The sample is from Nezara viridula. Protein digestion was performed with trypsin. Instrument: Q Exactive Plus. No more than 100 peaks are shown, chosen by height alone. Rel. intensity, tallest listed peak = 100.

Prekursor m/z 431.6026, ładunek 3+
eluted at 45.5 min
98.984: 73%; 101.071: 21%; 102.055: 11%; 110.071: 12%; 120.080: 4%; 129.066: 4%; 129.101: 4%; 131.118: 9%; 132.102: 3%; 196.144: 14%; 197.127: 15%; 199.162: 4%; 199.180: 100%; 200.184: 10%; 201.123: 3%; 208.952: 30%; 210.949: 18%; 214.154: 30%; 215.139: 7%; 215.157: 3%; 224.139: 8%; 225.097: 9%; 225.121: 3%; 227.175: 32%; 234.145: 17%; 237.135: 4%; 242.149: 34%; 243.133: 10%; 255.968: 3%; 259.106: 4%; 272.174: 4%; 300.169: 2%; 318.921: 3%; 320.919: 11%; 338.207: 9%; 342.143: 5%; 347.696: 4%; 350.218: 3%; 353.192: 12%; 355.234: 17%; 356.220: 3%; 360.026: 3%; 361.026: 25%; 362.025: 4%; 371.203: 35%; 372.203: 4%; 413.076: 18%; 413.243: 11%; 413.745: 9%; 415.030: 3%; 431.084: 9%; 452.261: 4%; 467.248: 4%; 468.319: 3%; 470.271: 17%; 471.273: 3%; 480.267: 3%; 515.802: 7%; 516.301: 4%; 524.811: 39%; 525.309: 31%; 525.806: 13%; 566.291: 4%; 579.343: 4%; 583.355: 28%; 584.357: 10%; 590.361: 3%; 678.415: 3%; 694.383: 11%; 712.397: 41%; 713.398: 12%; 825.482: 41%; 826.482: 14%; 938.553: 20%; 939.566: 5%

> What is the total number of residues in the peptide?
Its length is 11 residues.

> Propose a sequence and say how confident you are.
LLQILELVHSK
Confidence in the match: 0.99

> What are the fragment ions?
- y2, 234.145
- y3, 371.203
- y4, 470.271
- y5, 583.355
- y6, 712.397
- y7, 825.482
- y7^2, 413.243
- y10^2, 590.361
- b2, 227.175
- b3, 355.234
- b4, 468.319
- y1-H2O, 129.101
- y3-H2O, 353.192
- y4-H2O, 452.261
- y6-H2O, 694.383
- y6-H2O^2, 347.696
- y9-H2O^2, 524.811
- b3-NH3, 338.207
- a2, 199.180
- int. LQ-CO, 214.154
- int. LE-CO, 215.139
- int. HS, 225.097
- int. LE-H2O, 225.121
- int. VH, 237.135
- int. LQ, 242.149
- int. LE, 243.133
- int. LVH, 350.218
- int. ILE, 356.220
- immonium Q, 101.071
- immonium E, 102.055
- immonium H, 110.071
- a2 isotope, 200.184
- int. LQ-CO isotope, 215.157
- y3 isotope, 372.203
- y7^2 isotope, 413.745
- y4 isotope, 471.273
- y9-H2O^2 isotope, 525.309
- y9-H2O^2 2nd isotope, 525.806
- y5 isotope, 584.357
- y6 isotope, 713.398
- y7 isotope, 826.482

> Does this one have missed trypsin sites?
Zero missed sites.

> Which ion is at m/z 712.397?
That peak, m/z 712.397, is y6: the last 6 residues (ELVHSK), charge 1+.

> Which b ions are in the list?
b2, b3 and b4.